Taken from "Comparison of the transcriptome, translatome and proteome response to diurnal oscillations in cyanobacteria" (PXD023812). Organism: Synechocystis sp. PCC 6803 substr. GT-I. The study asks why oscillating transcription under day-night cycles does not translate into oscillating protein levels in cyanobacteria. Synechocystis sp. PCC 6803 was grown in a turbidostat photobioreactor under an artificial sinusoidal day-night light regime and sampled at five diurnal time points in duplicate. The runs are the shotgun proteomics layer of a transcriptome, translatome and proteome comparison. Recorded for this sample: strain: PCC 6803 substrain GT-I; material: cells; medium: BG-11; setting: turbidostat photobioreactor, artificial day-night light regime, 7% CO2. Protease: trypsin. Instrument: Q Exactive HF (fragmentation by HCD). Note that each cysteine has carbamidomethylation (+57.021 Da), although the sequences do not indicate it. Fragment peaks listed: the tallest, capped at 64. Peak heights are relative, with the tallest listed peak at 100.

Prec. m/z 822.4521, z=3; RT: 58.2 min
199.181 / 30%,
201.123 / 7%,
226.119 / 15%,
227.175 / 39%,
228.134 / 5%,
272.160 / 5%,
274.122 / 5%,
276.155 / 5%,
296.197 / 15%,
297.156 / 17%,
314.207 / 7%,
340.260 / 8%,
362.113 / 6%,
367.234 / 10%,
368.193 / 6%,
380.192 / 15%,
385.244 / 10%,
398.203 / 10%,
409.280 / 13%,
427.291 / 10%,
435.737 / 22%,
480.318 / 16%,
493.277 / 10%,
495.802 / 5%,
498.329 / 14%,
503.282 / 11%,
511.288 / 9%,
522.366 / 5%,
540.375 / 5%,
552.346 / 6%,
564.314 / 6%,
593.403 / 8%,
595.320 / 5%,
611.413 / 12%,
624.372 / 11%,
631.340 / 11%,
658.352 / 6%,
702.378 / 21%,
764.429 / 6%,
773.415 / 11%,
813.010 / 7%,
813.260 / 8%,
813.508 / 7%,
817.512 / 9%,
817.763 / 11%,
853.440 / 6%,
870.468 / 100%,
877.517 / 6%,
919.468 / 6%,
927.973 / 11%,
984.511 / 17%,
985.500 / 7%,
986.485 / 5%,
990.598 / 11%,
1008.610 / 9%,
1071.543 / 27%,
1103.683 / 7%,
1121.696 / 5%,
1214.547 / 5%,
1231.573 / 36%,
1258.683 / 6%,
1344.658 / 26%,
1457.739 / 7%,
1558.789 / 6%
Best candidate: LLLSLAPQATIICSNPAAQNLEK (99%)
PTMs: only the fixed ones
Molecular formula: C108H185N29O34S
Monoisotopic mass: 2464.3359 Da
Precursor mass error: -0.6 ppm
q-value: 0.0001
Measured neutral mass: 2464.334 Da
Annotation: y8 at 870.468, b2 at 227.175, y11 at 1231.573, a2 at 199.181, y10 at 1071.543, y12 at 1344.658, y8^2+ at 435.737, y6 at 702.378, internal-APQ at 297.156, y9 at 984.511, internal-LLS-H2O at 296.197, internal-PQ at 226.119, b4-H2O at 409.280, b6 at 611.413, y4 at 503.282, b10-H2O at 990.598, y7 at 773.415, internal-PQATII at 624.372, y17^2+ at 927.973, y5 at 631.340, internal-PQAT at 398.203, internal-LSLA at 385.244, b4 at 427.291, internal-PQATI at 511.288, b10 at 1008.610, b3 at 340.260, b6-H2O at 593.403, internal-LLS at 314.207, internal-LS at 201.123, b11-H2O at 1103.683, y13 at 1457.739, y8-NH3 at 853.440, internal-APQA at 368.193, internal-CSN at 362.113, y14 at 1558.789, y17-NH3^2+ at 919.468, b5-H2O at 522.366, y11-NH3 at 1214.547, b5 at 540.375, internal-SLA at 272.160, internal-IC at 274.122, y2 at 276.155, internal-PAAQNL at 595.320, internal-NL at 228.134, b11 at 1121.696